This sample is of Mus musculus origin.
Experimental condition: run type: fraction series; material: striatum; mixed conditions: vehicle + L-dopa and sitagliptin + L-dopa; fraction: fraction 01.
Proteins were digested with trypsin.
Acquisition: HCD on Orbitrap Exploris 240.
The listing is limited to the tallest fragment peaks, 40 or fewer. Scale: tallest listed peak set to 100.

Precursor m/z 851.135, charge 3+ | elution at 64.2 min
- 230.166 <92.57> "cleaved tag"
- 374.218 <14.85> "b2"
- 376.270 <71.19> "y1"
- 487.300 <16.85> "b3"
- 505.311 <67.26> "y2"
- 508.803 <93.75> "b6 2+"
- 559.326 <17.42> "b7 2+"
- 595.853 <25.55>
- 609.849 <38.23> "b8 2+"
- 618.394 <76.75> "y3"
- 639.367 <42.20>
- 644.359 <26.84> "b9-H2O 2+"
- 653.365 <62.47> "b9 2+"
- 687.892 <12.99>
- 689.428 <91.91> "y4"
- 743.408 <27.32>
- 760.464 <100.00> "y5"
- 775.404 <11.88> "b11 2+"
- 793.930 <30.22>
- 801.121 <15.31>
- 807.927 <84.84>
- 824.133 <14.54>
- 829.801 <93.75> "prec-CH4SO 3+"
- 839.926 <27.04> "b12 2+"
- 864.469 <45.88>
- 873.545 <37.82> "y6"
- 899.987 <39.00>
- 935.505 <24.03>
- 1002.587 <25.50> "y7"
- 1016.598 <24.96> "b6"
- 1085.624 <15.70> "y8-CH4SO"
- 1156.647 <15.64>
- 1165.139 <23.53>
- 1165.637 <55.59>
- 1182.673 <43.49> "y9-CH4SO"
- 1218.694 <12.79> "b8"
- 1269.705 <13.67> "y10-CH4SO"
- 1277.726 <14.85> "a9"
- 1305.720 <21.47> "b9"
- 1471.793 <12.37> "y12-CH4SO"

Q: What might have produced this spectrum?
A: (tmt)-GSLGK(tmt)DTTSPM(ox)ELAALEK(tmt) (0.99)

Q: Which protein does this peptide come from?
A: Phosphofurin acidic cluster sorting protein 1 (Pacs1, Q8K212), residues 420 to 437.

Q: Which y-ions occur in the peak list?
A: y1, y2, y3, y4, y5, y6 and y7.